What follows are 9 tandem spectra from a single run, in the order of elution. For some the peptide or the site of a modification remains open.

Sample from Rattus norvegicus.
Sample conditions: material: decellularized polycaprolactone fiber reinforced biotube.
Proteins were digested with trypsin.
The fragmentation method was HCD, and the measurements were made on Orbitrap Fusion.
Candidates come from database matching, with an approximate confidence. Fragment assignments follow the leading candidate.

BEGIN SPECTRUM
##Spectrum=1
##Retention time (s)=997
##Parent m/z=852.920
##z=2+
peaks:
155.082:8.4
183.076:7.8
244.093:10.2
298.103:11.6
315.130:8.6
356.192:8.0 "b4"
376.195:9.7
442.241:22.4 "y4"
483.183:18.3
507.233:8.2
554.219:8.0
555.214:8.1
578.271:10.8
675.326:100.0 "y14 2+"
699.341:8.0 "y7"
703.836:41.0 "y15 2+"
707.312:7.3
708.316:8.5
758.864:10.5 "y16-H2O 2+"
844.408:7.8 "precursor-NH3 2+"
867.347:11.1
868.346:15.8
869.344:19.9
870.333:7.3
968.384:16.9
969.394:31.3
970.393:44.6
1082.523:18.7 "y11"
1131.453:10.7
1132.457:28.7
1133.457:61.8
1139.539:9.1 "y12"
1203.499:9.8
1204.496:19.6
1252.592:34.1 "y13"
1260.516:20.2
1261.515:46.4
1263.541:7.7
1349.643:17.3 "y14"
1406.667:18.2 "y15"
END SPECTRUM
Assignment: GLQGPP[Oxidation]GPTGQAGEP[Oxidation]GPR
Probability correct: 35%
Other possibilities: other (confidence 65%)

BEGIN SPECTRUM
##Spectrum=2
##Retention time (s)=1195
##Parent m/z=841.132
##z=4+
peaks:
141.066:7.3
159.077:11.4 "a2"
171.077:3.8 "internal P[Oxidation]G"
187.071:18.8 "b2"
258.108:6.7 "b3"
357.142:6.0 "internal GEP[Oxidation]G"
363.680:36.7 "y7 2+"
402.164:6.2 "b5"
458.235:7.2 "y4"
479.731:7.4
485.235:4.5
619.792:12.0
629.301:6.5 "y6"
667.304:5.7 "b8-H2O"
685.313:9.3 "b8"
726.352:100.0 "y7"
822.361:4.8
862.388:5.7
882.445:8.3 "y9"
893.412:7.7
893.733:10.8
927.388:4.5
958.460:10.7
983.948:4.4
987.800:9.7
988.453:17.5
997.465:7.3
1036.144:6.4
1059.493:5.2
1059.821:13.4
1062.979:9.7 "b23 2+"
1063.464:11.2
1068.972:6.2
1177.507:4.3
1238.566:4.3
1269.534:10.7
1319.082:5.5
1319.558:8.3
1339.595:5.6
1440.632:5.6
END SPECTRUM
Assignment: GEAGSP[Oxidation]GIP[Oxidation]GPKGEDGKDGSP[Oxidation]GEP[Oxidation]GANGVPGNPGER
Probability correct: 35%
Other possibilities: other (confidence 65%)

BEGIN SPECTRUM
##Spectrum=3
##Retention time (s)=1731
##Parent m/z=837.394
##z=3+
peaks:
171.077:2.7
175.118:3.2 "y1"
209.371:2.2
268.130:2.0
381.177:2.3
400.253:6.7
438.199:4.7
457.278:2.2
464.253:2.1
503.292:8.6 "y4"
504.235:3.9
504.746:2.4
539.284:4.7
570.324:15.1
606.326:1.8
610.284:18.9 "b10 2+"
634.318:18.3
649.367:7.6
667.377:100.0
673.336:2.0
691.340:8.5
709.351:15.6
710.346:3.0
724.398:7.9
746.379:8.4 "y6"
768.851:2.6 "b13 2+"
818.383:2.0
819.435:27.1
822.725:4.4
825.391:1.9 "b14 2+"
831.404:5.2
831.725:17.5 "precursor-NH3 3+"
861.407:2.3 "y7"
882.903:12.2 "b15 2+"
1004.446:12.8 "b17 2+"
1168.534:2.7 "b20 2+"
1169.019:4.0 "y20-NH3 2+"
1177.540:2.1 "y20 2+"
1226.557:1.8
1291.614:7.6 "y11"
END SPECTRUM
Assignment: RNNYATMRPDSTEIDQDTINR
Probability correct: 90%
Theoretical neutral mass: 2509.1616 Da
Explained intensity: 29%
From protein: Collagen alpha-2(VI) chain (Col6a2, A6JKC0)
Protein positions: 221-241
Species: Rattus norvegicus
Specificity: one end was not made by the enzyme
Residues the ladder does not order: N2-D10, S11-E13, Q16-D17, T18-N20

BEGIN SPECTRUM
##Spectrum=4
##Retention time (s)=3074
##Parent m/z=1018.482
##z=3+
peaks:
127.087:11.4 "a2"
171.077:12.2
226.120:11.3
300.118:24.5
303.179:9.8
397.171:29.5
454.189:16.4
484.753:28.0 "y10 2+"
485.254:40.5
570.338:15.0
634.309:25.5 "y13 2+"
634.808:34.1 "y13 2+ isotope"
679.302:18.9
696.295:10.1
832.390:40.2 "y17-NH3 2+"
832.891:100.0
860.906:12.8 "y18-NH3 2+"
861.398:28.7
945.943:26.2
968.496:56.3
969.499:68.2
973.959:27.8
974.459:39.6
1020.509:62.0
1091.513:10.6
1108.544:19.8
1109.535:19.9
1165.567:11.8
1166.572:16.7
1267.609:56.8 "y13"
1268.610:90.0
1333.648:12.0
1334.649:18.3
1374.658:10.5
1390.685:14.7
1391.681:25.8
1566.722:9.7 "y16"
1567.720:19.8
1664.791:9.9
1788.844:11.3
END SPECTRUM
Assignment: GPPGPAGAPGPQGFQGNP[Oxidation]GEP[Oxidation]GEP[Oxidation]GVSGP[Oxidation]IGPR
Probability correct: 10%
Other possibilities: GPP[Oxidation]GPAGAPGPQGFQGNPGEP[Oxidation]GEP[Oxidation]GVSGP[Oxidation]IGPR (confidence 10%); GPPGPAGAP[Oxidation]GPQGFQGNPGEP[Oxidation]GEP[Oxidation]GVSGP[Oxidation]IGPR (confidence 10%); other (confidence 70%)
The fragments leave the site open.

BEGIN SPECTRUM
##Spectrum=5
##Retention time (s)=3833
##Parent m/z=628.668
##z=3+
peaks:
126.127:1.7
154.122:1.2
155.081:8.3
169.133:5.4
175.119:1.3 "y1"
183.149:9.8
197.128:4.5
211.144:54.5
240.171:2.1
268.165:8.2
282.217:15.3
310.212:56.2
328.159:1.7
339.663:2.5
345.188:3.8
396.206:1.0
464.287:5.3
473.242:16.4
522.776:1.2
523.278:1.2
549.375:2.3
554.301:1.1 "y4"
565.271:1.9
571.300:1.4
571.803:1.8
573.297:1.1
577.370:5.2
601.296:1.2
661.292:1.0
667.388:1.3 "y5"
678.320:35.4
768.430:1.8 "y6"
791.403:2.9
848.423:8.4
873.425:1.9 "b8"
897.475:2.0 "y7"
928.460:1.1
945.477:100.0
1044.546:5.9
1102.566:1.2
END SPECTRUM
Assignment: RLELGSGC[Carbamidomethyl]LETLEHLR selected as M+1
Probability correct: 90%
Theoretical neutral mass: 1881.9731 Da
Explained intensity: 2%
From protein: CD180 molecule (Cd180, A0ABK0LDN3)
Protein positions: 359-374
Species: Rattus norvegicus
Residues the ladder does not order: R1-C8, E13-L15

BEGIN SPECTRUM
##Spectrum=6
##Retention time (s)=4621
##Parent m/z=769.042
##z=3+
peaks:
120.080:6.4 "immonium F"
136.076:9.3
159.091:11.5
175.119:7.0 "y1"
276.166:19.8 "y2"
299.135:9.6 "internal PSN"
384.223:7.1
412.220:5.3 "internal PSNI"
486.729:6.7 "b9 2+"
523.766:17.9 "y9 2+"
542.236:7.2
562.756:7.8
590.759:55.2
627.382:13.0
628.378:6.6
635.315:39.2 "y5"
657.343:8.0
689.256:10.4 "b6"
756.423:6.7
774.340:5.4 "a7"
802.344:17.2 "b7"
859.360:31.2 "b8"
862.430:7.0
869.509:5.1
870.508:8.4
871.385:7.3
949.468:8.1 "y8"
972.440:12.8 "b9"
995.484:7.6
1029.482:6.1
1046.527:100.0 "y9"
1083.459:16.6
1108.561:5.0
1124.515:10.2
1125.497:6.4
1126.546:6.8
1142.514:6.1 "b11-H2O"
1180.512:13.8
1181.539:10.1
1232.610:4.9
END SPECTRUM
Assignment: VVHC[Trioxidation]SDLGLTSVPSNIPFDTR
Probability correct: 80%
Other possibilities: other (confidence 20%)

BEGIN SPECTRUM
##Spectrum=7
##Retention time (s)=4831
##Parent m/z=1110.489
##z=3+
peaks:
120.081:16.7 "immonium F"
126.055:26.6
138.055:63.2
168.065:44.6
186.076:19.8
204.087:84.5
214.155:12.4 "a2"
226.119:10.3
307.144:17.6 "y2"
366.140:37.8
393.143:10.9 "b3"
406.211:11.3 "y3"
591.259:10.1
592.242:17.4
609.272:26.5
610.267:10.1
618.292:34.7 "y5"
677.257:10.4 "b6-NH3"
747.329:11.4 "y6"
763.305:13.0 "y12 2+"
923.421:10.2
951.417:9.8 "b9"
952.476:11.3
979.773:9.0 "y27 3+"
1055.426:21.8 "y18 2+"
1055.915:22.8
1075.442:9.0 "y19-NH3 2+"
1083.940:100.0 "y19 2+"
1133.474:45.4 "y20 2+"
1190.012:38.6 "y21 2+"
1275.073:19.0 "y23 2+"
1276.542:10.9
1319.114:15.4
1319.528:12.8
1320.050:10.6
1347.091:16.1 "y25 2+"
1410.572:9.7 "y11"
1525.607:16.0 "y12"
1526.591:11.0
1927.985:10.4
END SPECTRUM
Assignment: QIC[Trioxidation]PFGSGIIVGPDDSAVDMDEC[Carbamidomethyl]KEPDVC[Carbamidomethyl]K
Probability correct: 40%
Other possibilities: other (confidence 60%)

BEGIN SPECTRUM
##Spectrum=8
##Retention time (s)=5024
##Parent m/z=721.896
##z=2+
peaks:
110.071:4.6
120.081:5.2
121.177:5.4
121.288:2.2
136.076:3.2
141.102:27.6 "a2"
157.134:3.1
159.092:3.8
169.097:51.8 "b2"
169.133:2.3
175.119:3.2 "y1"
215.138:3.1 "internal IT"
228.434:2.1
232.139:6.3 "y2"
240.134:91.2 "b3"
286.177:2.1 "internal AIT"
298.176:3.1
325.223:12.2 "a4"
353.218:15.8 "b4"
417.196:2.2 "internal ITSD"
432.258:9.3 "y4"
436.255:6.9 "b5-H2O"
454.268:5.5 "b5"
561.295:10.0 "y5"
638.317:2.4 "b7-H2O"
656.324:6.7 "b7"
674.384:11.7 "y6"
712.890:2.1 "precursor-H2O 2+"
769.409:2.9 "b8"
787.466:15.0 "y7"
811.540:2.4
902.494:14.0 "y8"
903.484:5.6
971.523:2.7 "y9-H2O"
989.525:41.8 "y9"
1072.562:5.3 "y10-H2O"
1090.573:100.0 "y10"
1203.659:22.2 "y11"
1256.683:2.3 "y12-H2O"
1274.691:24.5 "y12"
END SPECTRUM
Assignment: [Delta:H(2)C(2)]-AAAITSDLLESLGR
Probability correct: 85%
Other possibilities: other (confidence 15%)
Theoretical neutral mass: 1441.7777 Da
Explained intensity: 92%
Residues the ladder does not order: A1-A2, S11-L12

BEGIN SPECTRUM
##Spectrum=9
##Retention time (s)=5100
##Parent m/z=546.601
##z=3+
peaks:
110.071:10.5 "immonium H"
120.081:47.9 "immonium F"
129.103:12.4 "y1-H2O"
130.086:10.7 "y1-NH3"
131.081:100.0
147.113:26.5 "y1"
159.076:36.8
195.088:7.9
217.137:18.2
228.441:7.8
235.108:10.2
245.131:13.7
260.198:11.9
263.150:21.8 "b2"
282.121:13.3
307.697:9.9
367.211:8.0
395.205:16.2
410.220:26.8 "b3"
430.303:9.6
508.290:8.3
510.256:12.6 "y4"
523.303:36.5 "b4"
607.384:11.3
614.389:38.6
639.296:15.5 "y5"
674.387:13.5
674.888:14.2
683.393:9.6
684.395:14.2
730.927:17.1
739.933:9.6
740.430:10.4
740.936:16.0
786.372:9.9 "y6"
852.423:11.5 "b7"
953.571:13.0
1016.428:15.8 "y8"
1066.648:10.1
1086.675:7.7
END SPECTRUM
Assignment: [Delta:H(2)C(2)]-HVFIVDDFESFEK
Probability correct: 85%
Other possibilities: other (confidence 15%)
Theoretical neutral mass: 1636.7773 Da
Explained intensity: 36%
From protein: Collagen type XII alpha 1 chain (Col12a1, A0A0G2KAJ7)
Protein positions: 2480-2492
Species: Rattus norvegicus
Residues the ladder does not order: H1-V2, S10-E12